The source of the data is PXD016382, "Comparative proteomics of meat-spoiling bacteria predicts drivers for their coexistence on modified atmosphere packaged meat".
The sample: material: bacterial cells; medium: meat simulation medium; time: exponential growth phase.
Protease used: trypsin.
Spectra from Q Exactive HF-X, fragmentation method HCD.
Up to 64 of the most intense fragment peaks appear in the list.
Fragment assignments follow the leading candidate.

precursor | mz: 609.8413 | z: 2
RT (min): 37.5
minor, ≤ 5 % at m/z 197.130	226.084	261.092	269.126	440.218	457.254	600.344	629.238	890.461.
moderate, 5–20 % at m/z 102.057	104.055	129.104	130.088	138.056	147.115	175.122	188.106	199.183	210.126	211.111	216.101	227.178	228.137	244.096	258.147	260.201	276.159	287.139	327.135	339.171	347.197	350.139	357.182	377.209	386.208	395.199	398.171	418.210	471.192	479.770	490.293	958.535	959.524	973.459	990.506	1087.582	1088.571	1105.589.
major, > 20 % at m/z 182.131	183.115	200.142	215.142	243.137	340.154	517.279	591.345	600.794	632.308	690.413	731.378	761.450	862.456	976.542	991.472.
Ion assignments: 215.142 is a(2) | 976.542 is y(9) | 243.137 is b(2) | 690.413 is y(6) | 761.450 is y(7) | 591.345 is y(5) | 340.154 is b(3)-NH3 | 377.209 is y(3) | 216.101 is internal NT | 147.115 is y(1) | 357.182 is b(3) | 102.057 is Imm-E | 959.524 is y(9)-NH3 | 1105.589 is y(10) | 479.770 is y(9)-H2O++ | 490.293 is y(4) | 339.171 is b(3)-H2O | 958.535 is y(9)-H2O | 276.159 is y(2) | 129.104 is y(1)-H2O | 244.096 is internal EN | 258.147 is y(2)-H2O | 188.106 is internal NT-CO | 1088.571 is y(10)-NH3 | 287.139 is internal NTA | 1087.582 is y(10)-H2O | 130.088 is y(1)-NH3 | 386.208 is internal NTAV | 440.218 is b(4)-H2O | 226.084 is internal EN-H2O | 269.126 is internal NTA-H2O
Possible peptides:
- LENTAVTLTEK (99%)
Modifications: none
Molecular formula: C52H91N13O20
Monoisotopic mass: 1217.6503 Da
Share of listed intensity explained: 57%
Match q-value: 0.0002
From protein: Glutathione reductase (gorA, A0AAW9JQB9)
Protein's organism: Carnobacterium maltaromaticum
Precursor neutral mass: 1217.668 Da
Residues the ladder does not order: none
Probable second peptide in the scan: QVEMVDVNER/2 at m/z 609.80, with 175.122 is y(1) | 228.137 is b(2) | 418.210 is y(3) | 517.279 is y(4) | 632.308 is y(5) | 731.378 is y(6)